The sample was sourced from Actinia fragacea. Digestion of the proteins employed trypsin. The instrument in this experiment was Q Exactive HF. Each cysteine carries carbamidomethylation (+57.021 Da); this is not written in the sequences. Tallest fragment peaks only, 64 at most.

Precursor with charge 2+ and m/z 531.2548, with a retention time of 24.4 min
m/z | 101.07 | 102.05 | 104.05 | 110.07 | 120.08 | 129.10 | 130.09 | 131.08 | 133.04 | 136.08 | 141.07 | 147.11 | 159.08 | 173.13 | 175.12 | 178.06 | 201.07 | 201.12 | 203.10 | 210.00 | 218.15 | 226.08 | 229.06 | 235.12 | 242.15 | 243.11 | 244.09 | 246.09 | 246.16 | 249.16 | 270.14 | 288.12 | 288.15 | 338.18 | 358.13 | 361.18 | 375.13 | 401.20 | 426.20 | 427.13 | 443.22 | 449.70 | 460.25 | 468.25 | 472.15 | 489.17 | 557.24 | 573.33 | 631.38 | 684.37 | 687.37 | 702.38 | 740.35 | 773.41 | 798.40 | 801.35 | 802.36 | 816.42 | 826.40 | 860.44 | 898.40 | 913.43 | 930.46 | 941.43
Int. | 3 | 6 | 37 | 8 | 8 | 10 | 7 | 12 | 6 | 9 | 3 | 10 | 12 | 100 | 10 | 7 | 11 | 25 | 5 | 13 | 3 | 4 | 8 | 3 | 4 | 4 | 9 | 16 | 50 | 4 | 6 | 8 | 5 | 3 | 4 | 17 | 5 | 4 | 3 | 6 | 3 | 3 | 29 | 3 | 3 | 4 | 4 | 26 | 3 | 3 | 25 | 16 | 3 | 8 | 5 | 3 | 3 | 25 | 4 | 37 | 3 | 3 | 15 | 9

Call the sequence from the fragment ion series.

Neutral mass 1060.495 Da (precursor m/z 531.2548, 2+).

Series: y; read from: C-terminus; start: water plus a proton (19.018):
y1 175.12: +156.10 = R
y2 246.16: +71.04 = A
y3 361.18: +115.02 = D
y4 460.25: +99.07 = V
y5 573.33: +113.08 = L/I
y6 687.37: +114.04 = N
y7 816.42: +129.05 = E
y8 930.46: +114.04 = N
Intact peptide (MH+) less the final y ion: 131.04 = M

We read the b series from the N-terminus, starting from a proton (1.007):
b2 246.09: +245.08 = a gap consistent with M + N
b3 375.13: +129.04 = E
b4 489.17: +114.04 = N

We match the spectrum to MNENLVDAR, calculated mass 1060.497 Da. These steps cannot tell L from I.

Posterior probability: 0.99
Identified fragments:
102.05 → Imm-E
104.05 → Imm-M
175.12 → y1
229.06 → b2-17
246.09 → b2
246.16 → y2
358.13 → internal NEN
361.18 → y3
375.13 → b3
443.22 → y4-17
460.25 → y4
472.15 → b4-17
489.17 → b4
573.33 → y5
687.37 → y6
798.40 → y7-18
816.42 → y7
913.43 → y8-17
930.46 → y8